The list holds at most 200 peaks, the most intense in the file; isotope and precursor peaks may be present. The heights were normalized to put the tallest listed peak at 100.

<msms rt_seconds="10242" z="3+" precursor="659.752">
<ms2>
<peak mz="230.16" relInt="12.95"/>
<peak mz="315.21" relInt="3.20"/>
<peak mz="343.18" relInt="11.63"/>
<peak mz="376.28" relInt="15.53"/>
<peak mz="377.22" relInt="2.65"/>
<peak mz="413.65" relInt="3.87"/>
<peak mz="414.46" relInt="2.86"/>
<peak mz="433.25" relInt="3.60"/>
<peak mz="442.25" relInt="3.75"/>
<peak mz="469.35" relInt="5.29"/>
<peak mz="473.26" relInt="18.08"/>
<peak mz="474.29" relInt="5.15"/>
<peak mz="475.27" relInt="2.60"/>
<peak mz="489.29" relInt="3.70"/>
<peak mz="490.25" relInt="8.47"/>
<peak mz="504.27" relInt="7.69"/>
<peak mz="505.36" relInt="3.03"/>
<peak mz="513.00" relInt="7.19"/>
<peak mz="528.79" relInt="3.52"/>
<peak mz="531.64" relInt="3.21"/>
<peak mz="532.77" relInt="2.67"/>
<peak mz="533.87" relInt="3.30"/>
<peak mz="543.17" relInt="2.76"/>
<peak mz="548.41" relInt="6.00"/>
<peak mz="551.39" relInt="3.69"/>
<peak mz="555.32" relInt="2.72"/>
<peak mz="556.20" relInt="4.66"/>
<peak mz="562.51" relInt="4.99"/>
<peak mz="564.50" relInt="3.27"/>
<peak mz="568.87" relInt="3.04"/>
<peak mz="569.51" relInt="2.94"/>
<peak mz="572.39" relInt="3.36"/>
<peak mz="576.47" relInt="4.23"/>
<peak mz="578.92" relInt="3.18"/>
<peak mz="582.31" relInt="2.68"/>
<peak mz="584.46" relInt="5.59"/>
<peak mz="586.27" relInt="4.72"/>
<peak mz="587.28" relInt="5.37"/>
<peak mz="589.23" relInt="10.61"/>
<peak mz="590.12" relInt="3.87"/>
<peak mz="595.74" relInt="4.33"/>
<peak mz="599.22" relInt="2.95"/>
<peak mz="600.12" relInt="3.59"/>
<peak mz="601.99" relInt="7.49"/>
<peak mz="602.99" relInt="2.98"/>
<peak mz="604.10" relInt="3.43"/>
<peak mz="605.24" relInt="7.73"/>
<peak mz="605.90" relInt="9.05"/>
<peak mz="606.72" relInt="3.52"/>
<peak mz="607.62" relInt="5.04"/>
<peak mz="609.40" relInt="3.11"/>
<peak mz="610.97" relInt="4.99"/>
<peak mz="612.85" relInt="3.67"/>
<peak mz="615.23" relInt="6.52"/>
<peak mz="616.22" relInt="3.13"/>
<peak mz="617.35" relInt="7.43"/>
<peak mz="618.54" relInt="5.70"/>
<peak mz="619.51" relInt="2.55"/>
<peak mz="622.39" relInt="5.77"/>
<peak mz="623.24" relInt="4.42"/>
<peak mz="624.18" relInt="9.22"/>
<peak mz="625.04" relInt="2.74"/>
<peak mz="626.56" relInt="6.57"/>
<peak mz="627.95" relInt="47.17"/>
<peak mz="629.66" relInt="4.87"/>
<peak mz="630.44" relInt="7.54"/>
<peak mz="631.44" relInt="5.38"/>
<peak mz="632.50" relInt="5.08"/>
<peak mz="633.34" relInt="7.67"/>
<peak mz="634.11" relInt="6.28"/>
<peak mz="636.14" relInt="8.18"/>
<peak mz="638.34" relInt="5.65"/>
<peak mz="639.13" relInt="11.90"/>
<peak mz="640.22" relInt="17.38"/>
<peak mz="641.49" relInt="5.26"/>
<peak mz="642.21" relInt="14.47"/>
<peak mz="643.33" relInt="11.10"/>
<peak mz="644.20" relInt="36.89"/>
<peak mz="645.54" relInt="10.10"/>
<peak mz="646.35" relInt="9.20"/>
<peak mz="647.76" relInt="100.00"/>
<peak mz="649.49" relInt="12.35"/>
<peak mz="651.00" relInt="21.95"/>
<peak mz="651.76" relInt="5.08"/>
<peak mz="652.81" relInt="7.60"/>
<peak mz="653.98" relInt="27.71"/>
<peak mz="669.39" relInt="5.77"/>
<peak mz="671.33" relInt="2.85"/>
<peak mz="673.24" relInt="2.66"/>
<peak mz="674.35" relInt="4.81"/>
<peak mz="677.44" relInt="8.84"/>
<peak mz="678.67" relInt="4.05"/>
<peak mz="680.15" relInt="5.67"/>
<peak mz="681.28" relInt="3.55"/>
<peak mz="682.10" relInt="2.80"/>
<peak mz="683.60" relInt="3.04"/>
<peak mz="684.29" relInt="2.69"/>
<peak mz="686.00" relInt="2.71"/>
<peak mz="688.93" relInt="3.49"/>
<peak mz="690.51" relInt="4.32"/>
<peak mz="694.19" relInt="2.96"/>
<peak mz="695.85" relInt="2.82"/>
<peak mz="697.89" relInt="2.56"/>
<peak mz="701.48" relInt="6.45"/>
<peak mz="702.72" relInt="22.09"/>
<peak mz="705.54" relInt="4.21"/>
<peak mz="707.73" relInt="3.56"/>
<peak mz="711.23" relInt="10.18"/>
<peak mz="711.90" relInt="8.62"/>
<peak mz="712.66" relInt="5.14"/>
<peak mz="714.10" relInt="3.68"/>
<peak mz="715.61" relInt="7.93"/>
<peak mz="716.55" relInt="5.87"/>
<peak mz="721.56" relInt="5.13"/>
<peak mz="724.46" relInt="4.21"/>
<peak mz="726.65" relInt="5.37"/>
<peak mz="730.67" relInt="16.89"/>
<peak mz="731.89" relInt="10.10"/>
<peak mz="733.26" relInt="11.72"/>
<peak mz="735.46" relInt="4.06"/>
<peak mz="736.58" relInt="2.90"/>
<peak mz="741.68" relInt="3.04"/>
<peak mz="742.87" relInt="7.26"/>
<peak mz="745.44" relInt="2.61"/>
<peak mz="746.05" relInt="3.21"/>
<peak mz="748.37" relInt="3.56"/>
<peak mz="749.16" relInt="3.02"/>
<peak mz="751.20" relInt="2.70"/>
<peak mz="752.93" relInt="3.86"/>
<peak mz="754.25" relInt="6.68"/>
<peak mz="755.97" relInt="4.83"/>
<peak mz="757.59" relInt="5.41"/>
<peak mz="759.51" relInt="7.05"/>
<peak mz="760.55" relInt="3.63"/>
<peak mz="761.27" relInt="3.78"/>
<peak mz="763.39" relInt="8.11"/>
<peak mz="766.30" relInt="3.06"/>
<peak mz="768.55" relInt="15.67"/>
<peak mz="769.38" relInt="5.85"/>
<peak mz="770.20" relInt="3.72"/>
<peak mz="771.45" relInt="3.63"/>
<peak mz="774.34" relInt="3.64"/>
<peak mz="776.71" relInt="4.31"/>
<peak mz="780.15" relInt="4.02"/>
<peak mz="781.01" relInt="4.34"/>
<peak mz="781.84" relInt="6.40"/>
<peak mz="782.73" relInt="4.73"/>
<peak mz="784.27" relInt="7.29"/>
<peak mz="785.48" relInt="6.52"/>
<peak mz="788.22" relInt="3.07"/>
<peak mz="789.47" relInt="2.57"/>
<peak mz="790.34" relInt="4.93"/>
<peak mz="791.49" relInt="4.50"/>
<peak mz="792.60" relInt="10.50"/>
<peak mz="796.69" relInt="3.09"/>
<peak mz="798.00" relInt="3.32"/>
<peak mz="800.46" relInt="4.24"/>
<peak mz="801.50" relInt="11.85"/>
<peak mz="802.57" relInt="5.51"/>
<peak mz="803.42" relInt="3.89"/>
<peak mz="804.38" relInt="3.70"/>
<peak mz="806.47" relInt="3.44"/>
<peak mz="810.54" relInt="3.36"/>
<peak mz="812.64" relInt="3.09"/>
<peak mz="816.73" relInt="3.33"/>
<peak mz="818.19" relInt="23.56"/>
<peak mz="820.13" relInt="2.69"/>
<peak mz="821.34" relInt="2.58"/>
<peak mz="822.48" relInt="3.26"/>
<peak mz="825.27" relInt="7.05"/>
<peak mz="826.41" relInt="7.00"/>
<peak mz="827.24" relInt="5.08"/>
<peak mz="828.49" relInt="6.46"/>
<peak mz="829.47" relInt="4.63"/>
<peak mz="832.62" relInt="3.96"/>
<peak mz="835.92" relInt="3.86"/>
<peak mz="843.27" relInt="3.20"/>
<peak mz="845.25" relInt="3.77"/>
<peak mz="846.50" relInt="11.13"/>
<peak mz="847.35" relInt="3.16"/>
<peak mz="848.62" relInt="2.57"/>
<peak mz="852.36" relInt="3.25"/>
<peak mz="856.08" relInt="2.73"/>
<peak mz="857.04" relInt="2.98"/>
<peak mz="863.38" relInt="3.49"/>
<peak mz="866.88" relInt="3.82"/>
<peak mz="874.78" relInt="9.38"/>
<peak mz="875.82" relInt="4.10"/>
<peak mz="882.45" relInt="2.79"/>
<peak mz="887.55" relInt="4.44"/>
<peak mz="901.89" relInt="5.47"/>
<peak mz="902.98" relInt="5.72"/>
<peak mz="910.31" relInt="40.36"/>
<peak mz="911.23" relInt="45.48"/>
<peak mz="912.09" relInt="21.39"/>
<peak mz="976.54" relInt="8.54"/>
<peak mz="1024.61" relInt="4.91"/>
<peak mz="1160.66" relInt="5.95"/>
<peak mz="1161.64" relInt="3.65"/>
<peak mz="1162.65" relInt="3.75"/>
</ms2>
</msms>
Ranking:
- (tmt)-LVNLVNASFGK(tmt)K(tmt) (prob. 0.99)
Matched intensity: 11%
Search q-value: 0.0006
Observed mass: 1976.234 Da
Order not fixed by the main ion series: V2-N3, V5-A7, S8-G10
Peak labels: [(343.18, "b1"), (376.28, "y1"), (377.22, "y1 iso1"), (653.98, "parent-H2O+++"), (669.39, "b4"), (711.23, "y9++"), (733.26, "y2"), (768.55, "b5 or y10++"), (792.60, "b11-H2O++"), (801.50, "b11++"), (818.19, "y11++"), (1024.61, "y5")]

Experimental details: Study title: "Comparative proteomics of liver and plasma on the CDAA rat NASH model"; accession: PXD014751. Derived from Rattus norvegicus. Sample details: strain: Han Wistar (RjHan:WI); time: 12 weeks on diet; diet: CDAA and CSAA animals mixed in one TMT plex. Protein digestion was performed with trypsin. Tandem mass spectra were obtained on Orbitrap Fusion Lumos by means of CID fragmentation. Low-resolution MS/MS; allow 0.5 m/z on fragment masses.